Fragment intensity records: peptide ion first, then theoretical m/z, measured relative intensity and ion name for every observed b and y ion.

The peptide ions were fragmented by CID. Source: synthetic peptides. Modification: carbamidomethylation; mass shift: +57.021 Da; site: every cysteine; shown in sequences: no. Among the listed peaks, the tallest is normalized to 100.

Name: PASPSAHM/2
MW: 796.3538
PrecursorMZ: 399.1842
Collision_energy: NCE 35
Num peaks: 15
150.058 5 y1
169.097 50 b2
256.129 33 b3
271.623 3 y5^2+
287.117 9 y2
315.139 11 y6^2+
324.659 67 b7^2+
350.658 3 y7^2+
358.154 3 y3
445.186 3 y4
511.251 9 b6
542.239 53 y5
629.271 100 y6
648.310 6 b7
700.308 23 y7

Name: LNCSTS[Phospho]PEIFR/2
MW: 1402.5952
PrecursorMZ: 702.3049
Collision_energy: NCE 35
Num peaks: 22
228.134 12 b2
322.187 76 y2
331.187 2 y5^2+
388.165 31 b3
414.686 1 y6^2+
435.271 22 y3
465.210 2 y7^2+
475.197 9 b4
508.726 1 y8^2+
564.314 5 y4
576.245 9 b5
588.741 93 y9^2+
645.763 42 y10^2+
661.367 100 y5
743.243 1 b6
828.365 43 y6
929.413 31 y7
969.338 7 b8
1016.445 52 y8
1082.422 10 b9
1176.475 21 y9
1229.491 7 b10

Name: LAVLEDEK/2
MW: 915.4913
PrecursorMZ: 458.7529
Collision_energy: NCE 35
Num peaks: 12
185.128 35 b2
276.155 10 y2
284.197 17 b3
366.692 13 y6^2+
391.182 4 y3
397.281 7 b4
520.225 23 y4
526.324 2 b5
633.309 51 y5
641.350 10 b6
732.377 100 y6
803.415 10 y7

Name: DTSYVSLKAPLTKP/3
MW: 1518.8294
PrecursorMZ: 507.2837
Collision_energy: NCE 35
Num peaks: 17
217.082 7 b2
278.179 5 y5^2+
313.697 2 y6^2+
434.287 7 y8^2+
447.732 4 b8^2+
458.297 5 y4
467.177 2 b4
477.803 9 y9^2+
527.337 5 y10^2+
555.350 5 y5
608.869 15 y11^2+
626.387 7 y6
638.843 5 b12^2+
652.385 100 y12^2+
653.278 12 b6
702.909 4 y13^2+
965.494 1 b9

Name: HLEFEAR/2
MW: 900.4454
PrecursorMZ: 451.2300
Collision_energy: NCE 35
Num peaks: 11
175.119 4 y1
246.156 50 y2
251.150 54 b2
375.199 2 y3
380.193 5 b3
522.267 21 y4
527.261 3 b4
651.310 100 y5
656.304 39 b5
727.341 3 b6
764.394 42 y6

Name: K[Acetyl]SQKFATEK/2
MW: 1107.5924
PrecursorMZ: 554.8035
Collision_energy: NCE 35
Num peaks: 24
224.624 4 y4^2+
257.653 2 b4^2+
258.145 35 b2
276.155 17 y2
298.158 2 y5^2+
331.187 4 b5^2+
362.205 3 y6^2+
366.706 5 b6^2+
377.203 30 y3
386.203 25 b3
417.229 22 b7^2+
426.235 17 y7^2+
448.240 30 y4
469.751 17 y8^2+
481.751 31 b8^2+
514.298 100 b4
595.309 40 y5
661.367 19 b5
723.404 38 y6
732.404 34 b6
833.452 40 b7
851.462 37 y7
938.494 24 y8
962.494 66 b8

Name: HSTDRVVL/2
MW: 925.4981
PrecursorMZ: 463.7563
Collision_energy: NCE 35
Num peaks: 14
225.098 27 b2
231.170 2 y2
299.141 8 b5^2+
326.146 2 b3
348.675 21 b6^2+
398.209 100 b7^2+
441.173 9 b4
486.340 12 y4
597.274 1 b5
601.367 6 y5
696.342 5 b6
702.414 48 y6
789.446 57 y7
795.411 4 b7

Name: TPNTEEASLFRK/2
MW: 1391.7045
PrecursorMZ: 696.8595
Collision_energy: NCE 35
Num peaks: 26
199.108 4 b2
303.214 16 y2
313.151 10 b3
361.221 2 y6^2+
414.198 10 b4
450.282 18 y3
490.264 4 y8^2+
540.788 11 y9^2+
543.241 17 b5
563.366 20 y4
597.809 97 y10^2+
623.807 73 b11^2+
646.336 100 y11^2+
650.398 47 y5
672.284 18 b6
721.436 50 y6
743.321 6 b7
830.353 2 b8
850.478 76 y7
943.437 5 b9
979.521 52 y8
1080.568 40 y9
1090.505 4 b10
1194.611 28 y10
1246.606 15 b11
1291.664 1 y11